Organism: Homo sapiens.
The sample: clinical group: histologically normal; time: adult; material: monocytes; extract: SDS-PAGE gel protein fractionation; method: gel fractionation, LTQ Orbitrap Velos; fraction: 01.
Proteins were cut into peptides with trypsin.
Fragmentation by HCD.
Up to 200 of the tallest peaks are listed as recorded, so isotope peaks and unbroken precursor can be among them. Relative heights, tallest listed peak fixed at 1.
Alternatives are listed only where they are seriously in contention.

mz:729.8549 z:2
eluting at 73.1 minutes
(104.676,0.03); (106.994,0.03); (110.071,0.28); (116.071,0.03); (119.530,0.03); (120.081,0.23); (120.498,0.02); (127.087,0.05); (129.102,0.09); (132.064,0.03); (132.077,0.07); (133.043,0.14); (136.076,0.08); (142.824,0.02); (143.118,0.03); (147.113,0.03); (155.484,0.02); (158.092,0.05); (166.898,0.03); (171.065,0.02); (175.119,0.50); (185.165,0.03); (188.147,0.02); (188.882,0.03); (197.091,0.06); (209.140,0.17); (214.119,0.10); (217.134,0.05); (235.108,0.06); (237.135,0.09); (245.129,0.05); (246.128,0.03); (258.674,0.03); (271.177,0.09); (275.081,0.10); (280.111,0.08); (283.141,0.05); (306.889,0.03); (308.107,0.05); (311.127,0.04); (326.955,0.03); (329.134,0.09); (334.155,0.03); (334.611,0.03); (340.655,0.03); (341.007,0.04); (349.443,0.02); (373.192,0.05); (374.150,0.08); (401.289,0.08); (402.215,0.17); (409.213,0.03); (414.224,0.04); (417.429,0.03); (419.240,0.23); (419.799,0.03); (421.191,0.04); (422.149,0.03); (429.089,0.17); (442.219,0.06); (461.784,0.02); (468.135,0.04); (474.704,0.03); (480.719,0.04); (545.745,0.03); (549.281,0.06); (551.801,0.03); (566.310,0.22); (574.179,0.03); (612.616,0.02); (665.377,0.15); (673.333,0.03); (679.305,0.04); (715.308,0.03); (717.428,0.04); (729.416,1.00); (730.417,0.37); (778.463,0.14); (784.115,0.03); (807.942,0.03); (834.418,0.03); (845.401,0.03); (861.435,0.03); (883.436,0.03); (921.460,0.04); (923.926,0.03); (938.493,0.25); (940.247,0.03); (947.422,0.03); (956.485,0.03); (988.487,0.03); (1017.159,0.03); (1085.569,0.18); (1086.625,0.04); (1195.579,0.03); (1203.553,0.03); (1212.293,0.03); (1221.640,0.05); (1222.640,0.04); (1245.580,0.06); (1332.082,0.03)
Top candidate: VNC[+57.0215]FC[+57.0215]LVFPFR
Conf.: firm
Modified residues: carbamidomethylation on C3 and carbamidomethylation on C5
Elemental formula: C68H99N17O15S2
Calculated mass: 1457.6948 Da
Matched intensity: 36%
Bonds covered: 8 of 10
Labelled peaks:
immonium F 120.081
immonium C(cam) 133.043
y1-NH3 158.092
y1 175.119
b2-NH3 197.091
b2 214.119
C[+57.0215]LV internal 373.192
b3 374.150
y3-NH3 402.215
y3 419.240
FC[+57.0215]L internal 421.191
NC[+57.0215]F internal 422.149
C[+57.0215]FC[+57.0215] internal 468.135
y4-NH3 549.281
y4 566.310
y5 665.377
y6 778.463
y7-NH3 921.460
y7 938.493
y8 1085.569